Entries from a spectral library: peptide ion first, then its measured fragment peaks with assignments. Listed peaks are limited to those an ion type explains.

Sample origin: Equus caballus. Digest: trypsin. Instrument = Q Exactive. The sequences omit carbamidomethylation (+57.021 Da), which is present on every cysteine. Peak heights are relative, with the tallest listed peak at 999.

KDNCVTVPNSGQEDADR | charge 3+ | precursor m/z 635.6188
158.092 99 y1-NH3
175.119 999 y1
184.108 161 int(PN-CO)
212.103 512 int(PN)
290.146 245 y2
299.136 303 int(PNS)
361.183 544 y3
476.210 194 y4
518.203 164 b4
605.253 304 y5
700.307 241 b6-H2O
718.316 162 b6
790.332 298 y7
799.375 167 b7-H2O
817.386 315 b7
877.367 349 y8
991.404 219 y9
1088.459 235 y10
Conf.: 99%

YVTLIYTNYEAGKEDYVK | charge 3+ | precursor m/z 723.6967
130.086 104 y1-NH3
136.076 999 Y immonium
147.113 132 y1
183.113 23 int(VT-H2O)
187.144 297 int(TL-CO)
199.181 80 int(LI-CO)
201.124 35 int(VT)
215.139 284 int(TL)
216.098 45 int(TN)
227.176 37 int(LI)
235.144 674 a2
237.123 43 int(YT-CO)
240.134 23 int(KE-H2O)
246.181 43 y2
247.108 21 int(YT-H2O)
249.160 92 int(IY-CO)
258.145 34 int(KE)
263.139 226 b2
265.118 48 int(YT)
277.155 52 int(IY)
293.113 28 int(YE)
328.223 80 int(TLI)
346.176 149 b3-H2O
361.150 30 int(YTN-H2O)
364.186 99 b3
379.161 55 int(YTN)
407.155 21 int(NYE)
409.245 48 y3
459.260 40 b4-H2O
524.273 36 y4
653.314 40 y5
838.431 74 y7
909.469 104 y8
1020.502 26 y9-H2O
1038.513 72 y9
1201.574 55 y10
1315.620 53 y11
1416.663 48 y12
1579.724 28 y13
Conf.: 99%

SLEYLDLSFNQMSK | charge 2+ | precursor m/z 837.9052
130.087 35 y1-NH3
136.076 188 Y immonium
147.113 63 y1
173.129 999 a2
183.113 51 b2-H2O
201.123 661 b2
207.113 17 int(SF-CO)
215.140 18 int(LE-CO)
216.135 27 y2-H2O
229.118 58 int(LD)
234.145 98 y2
235.108 26 int(SF)
243.108 106 int(NQ)
243.133 34 int(LE)
249.160 78 int(YL-CO)
262.118 21 int(FN)
265.118 141 int(EY-CO)
275.102 31 int(EY-H2O)
277.155 25 int(YL)
293.113 79 int(EY)
298.140 33 int(DLS-H2O)
312.156 43 b3-H2O
316.151 30 int(DLS)
330.166 304 b3
349.151 26 int(SFN)
365.185 94 y3
374.149 30 int(NQM)
388.188 42 int(LEY-H2O)
390.177 45 int(FNQ)
392.181 67 int(YLD)
406.198 22 int(LEY)
475.231 35 y4-H2O
476.218 75 y4-NH3
477.209 48 int(SFNQ)
521.223 20 int(EYLD)
607.287 122 y5
721.339 19 b6
754.355 80 y6
824.364 24 y7-NH3
841.387 165 y7
954.472 73 y8
1052.475 22 y9-NH3
1069.498 119 y9
1345.641 27 y11
Conf.: 99%

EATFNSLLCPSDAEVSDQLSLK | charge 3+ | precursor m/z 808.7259
130.086 348 y1-NH3
133.043 671 C(cam) immonium
147.113 463 y1
157.097 242 int(PS-CO)
167.082 110 int(PS-H2O)
173.092 264 a2
173.129 174 int(SL-CO)
183.076 164 b2-H2O
183.113 139 int(SL-H2O)
185.092 264 int(PS)
187.071 127 int(DA)
201.087 307 b2
201.124 246 int(SL)
202.082 125 int(NS)
203.066 145 int(SD)
221.128 146 int(TF-CO)
244.093 133 int(DQ)
249.123 111 int(TF)
258.091 109 int(CP)
260.197 194 y2
262.119 158 int(FN)
274.122 137 int(LC)
282.108 413 int(PSD-H2O)
284.124 226 b3-H2O
300.119 797 int(PSD)
315.166 178 int(NSL)
316.114 115 int(DAE)
331.123 222 int(SDQ)
347.228 622 y3
349.151 107 int(FNS)
363.166 134 int(TFN)
371.156 340 int(PSDA)
431.195 127 b4-H2O
444.207 132 int(SDQL)
460.149 259 int(CPSD)
460.313 228 y4
500.198 354 int(PSDAE)
571.341 118 y5-NH3
588.371 304 y5
599.268 131 int(PSDAEV)
632.271 215 b6-H2O
703.398 293 y6
745.355 131 b7-H2O
790.430 999 y7
889.498 519 y8
1018.549 239 y9
1089.580 245 y10
1204.609 139 y11
1291.632 117 y12
1388.686 260 y13
Conf.: 99%